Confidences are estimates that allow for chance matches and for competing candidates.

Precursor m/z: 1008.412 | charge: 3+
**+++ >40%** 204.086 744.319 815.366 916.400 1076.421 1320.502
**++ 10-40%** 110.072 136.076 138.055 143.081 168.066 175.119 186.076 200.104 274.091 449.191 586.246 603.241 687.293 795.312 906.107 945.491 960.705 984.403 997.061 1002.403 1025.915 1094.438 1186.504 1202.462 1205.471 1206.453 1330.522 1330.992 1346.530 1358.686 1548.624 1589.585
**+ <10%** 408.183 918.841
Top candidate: AAGYEQSEHNVC(cam)QDIDEC(cam)TAGTHNC(cam)R picked at isotope +1
P(correct): 0.90
Modifications: carbamidomethylation on C12, carbamidomethylation on C18 and carbamidomethylation on C25
Source protein: EGF-containing fibulin-like extracellular matrix protein 1 (EFEMP1, Q12805)
Residues: 160-185
Species: Homo sapiens
Order taken from the database: E5-V11, N24-C25
Ion assignments: [(110.072, "H immonium"), (136.076, "Y immonium"), (143.081, "b2+"), (175.119, "y1+"), (200.104, "b3+"), (408.183, "y7++"), (449.191, "y3+"), (586.246, "y4+"), (603.241, "y10++"), (687.293, "y5+"), (744.319, "y6+"), (795.312, "b14++"), (815.366, "y7+"), (916.400, "y8+"), (918.841, "y15++"), (1002.403, "p-NH3+++"), (1076.421, "y9+"), (1186.504, "b11+"), (1205.471, "y10+"), (1320.502, "y11+"), (1330.522, "y22++"), (1346.530, "b12+"), (1548.624, "y13+")]

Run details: Derived from Homo sapiens. Sample details: fraction: 04. These are HCD spectra.